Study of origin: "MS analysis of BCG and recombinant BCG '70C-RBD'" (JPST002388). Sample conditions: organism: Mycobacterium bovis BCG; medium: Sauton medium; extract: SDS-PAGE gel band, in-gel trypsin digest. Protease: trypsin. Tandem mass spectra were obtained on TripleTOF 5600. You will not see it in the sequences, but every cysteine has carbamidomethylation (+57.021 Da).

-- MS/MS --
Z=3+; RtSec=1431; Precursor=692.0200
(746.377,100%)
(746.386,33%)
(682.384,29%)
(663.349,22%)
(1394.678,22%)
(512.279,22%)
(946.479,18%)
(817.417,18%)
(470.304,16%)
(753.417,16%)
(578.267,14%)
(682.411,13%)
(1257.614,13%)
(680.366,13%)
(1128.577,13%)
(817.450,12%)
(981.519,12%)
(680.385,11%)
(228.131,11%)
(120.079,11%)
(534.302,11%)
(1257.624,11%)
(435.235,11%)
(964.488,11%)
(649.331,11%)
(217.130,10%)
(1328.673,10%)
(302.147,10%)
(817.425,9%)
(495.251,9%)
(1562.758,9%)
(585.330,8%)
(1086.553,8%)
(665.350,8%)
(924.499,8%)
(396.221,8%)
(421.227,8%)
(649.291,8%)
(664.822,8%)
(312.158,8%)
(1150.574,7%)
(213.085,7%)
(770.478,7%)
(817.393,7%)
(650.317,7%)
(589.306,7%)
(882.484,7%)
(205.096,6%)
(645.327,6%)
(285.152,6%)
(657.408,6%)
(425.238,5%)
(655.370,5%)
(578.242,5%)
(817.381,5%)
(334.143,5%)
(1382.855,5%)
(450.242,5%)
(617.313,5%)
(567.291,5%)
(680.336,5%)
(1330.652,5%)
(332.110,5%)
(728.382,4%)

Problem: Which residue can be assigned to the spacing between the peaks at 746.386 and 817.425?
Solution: Here the gap is 71.039, a match for alanine (A) with its residue mass of 71.037.

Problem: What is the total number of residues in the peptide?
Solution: The peptide is 19 residues long.

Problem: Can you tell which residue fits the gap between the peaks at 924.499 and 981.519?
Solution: The separation is 57.020, consistent with glycine (G) at residue mass 57.021.

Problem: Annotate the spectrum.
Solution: 746.386 = y6, 682.384 = y6-CH4SO, 663.349 = b7-NH3, 1394.678 = y12, 512.279 = b5, 946.479 = y8, 470.304 = y4-CH4SO, 680.366 = b7, 1128.577 = b11, 981.519 = b10, 228.131 = b2, 120.079 = immonium F, 534.302 = y4, 1257.624 = b12, 435.235 = y3, 964.488 = b10-NH3, 649.331 = y5, 1328.673 = b13, 302.147 = int(PFG), 817.425 = y7, 495.251 = b5-NH3, 1562.758 = y14, 585.330 = y5-CH4SO, 1086.553 = y10-CH4SO, 924.499 = b9, 1150.574 = y10, 425.238 = int(PDVI), 728.382 = y6-H2O

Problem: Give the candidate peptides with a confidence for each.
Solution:
1. LNIGNPAPFGFEAPDVIM[Oxidation]R (0.99)

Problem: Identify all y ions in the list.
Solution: y3, y4, y5, y6, y7, y8, y10, y12 and y14.

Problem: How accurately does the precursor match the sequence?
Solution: +1.4 ppm, based on a calculated m/z of 692.0191.